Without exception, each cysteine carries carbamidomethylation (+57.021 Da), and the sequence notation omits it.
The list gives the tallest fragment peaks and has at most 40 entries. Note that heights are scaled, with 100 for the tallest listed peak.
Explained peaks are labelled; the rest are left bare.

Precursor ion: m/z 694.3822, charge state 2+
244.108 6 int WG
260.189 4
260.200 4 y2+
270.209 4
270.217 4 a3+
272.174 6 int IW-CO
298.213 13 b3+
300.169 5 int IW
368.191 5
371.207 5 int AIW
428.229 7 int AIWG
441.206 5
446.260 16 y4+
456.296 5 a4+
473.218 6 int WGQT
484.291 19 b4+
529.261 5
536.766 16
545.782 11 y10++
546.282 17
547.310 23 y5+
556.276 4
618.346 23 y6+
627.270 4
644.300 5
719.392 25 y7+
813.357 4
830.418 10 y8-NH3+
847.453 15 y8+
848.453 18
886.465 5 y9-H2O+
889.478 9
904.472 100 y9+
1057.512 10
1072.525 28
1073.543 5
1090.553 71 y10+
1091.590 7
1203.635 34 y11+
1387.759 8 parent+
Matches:
- LAIWGQTATGELK: 0.99
Mods: none | Chemical formula: C63H102N16O19 | Calculated monoisotopic mass: 1386.7507 Da | Precursor error: -0.6 ppm | Backbone bonds with an ion: 9 of 12

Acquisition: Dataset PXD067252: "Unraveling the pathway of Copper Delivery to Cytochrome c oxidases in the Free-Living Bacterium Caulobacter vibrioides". Sampled organism(s): Caulobacter vibrioides NA1000. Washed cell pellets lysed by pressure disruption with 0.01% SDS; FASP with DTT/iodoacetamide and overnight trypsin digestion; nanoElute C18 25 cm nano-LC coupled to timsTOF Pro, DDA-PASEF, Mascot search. The sample: strain: NA1000; material: whole cells. The protease here was trypsin. Acquisition instrument: timsTOF Pro.